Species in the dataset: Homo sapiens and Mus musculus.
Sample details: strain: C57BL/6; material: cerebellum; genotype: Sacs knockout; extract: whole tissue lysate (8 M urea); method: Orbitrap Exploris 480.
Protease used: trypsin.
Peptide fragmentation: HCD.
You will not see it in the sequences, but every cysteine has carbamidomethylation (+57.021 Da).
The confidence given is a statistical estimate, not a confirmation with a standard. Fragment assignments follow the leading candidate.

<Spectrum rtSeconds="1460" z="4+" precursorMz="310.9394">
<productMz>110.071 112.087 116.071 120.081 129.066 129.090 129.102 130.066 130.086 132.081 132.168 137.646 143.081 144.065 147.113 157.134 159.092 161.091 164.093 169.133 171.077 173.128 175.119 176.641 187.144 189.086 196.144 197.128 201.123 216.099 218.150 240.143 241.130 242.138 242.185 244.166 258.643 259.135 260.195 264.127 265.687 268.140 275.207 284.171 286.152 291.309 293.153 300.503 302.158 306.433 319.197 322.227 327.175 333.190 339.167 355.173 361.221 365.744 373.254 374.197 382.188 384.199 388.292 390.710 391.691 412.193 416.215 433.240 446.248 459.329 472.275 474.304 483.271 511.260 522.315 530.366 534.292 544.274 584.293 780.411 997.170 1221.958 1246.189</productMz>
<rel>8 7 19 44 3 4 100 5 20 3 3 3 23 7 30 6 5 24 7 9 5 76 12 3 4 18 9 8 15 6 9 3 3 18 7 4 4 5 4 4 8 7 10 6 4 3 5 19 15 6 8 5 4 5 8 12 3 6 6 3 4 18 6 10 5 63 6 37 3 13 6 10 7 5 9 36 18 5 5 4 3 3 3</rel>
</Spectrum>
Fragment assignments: no assignments
Hits: no confident match